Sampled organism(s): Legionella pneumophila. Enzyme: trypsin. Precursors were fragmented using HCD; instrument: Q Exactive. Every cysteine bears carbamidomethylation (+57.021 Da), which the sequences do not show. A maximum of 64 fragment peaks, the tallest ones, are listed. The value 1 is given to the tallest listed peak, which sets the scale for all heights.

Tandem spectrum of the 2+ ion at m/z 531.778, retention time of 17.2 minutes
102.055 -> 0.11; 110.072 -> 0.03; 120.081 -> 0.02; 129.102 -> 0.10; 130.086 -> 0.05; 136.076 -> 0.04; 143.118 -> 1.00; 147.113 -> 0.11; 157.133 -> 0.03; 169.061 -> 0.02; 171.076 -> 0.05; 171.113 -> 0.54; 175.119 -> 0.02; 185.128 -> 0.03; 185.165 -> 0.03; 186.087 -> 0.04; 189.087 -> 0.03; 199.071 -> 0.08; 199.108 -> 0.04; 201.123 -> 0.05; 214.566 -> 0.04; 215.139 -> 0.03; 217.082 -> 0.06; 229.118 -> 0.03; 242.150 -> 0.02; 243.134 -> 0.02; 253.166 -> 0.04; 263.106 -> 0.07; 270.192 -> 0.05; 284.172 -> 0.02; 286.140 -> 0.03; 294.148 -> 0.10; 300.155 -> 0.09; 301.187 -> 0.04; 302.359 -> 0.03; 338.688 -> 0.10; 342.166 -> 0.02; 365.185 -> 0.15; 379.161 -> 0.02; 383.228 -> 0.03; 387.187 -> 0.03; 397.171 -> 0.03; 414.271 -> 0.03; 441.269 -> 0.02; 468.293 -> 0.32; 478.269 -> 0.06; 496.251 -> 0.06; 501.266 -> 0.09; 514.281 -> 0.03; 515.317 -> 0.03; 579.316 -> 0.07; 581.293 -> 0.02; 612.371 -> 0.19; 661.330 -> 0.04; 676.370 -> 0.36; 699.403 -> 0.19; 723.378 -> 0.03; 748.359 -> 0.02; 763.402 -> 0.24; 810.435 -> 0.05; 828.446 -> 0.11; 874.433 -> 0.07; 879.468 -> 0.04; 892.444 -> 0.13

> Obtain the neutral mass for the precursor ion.
1061.541 Da, where the mass equals 2 times (m/z − 1.00728).

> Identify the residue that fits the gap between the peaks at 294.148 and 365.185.
A difference of 71.037 is observed; it matches alanine (A), residue mass 71.037.

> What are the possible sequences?
1. GLQ(deam)SPTLAM(ox)K (confidence 0.99)

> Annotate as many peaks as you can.
143.12  a2
171.11  b2
676.37  y6
763.40  y7
612.37  y6-CH4SO
699.40  y7-CH4SO
365.19  y3
892.44  y8
828.45  y8-CH4SO
147.11  y1
129.10  y1-H2O
338.69  y6^2+
294.15  y2
300.16  b3
199.07  internal-Q(deam)S-H2O
579.32  y5
874.43  y8-H2O
478.27  y4
217.08  internal-Q(deam)S
130.09  y1-NH3
301.19  y3-CH4SO
199.11  internal-PT
189.09  internal-Q(deam)S-CO
185.13  internal-LA
157.13  internal-LA-CO
387.19  b4
286.14  internal-SPT
215.14  internal-TL
414.27  y4-CH4SO
383.23  internal-PTLA
515.32  y5-CH4SO
243.13  internal-LQ(deam)

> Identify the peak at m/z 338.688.
The identity of the m/z 338.688 peak is y6^2+: the last 6 residues (PTLAMK), charge 2+.

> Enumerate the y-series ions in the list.
y1, y2, y3, y4, y5, y6, y7 and y8.

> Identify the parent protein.
Rhodanese-like domain-containing protein (I8Y58_001798, A0AAN5KRK1), residues 101 to 110; number of other genes with the same peptide: 2.

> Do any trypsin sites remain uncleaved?
Missed sites: 0.